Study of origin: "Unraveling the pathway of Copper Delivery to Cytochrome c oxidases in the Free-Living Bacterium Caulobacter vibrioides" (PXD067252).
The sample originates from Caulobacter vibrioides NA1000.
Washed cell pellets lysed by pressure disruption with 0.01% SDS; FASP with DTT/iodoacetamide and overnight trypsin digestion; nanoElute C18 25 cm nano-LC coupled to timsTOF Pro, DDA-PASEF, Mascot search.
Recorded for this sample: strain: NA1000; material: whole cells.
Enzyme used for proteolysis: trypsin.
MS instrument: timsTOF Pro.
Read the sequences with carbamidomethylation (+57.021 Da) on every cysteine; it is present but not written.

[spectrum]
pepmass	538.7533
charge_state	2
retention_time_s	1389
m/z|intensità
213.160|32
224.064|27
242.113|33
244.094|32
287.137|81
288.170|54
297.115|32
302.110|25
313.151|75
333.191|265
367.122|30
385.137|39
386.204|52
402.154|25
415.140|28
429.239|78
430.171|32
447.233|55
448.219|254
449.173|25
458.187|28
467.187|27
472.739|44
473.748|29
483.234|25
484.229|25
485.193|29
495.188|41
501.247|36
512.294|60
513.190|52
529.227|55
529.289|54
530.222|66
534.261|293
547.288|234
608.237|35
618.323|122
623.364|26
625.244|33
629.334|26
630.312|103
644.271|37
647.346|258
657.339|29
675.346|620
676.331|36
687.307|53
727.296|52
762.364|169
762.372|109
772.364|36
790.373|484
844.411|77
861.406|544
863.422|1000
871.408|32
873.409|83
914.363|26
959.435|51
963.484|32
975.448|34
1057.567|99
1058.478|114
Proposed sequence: TNADGAVDWK
Reliability: 0.99
Modifications: none | Monoisotopic mass: 1075.4934 Da | Error: -1.3 ppm | Cleavages seen: 8 of 9 | Protein: Protease II PtrB (ptrB, A0A0H3C724) | Position in protein: 329-338 | Species: Caulobacter vibrioides | Measured neutral mass: 1075.492 Da | Residues the ladder does not order: W9-K10
Fragment matches: 675.346 y6, 861.406 y8, 790.373 y7, 333.191 y2, 448.219 y3, 547.288 y4, 618.323 y5, 287.137 b3, 530.222 b6, 727.296 b8-NH3, 513.190 b6-NH3, 385.137 b4-NH3, 772.364 y7-H2O, 975.448 y9, 244.094 int. ADG, 657.339 y6-H2O
Further peaks fit a co-eluting peptide: LVTDISNASR, charge 2, m/z 538.29; its peaks: 213.160 b2, 447.233 y4, 534.261 y5, 647.346 y6, 762.372 y7, 863.422 y8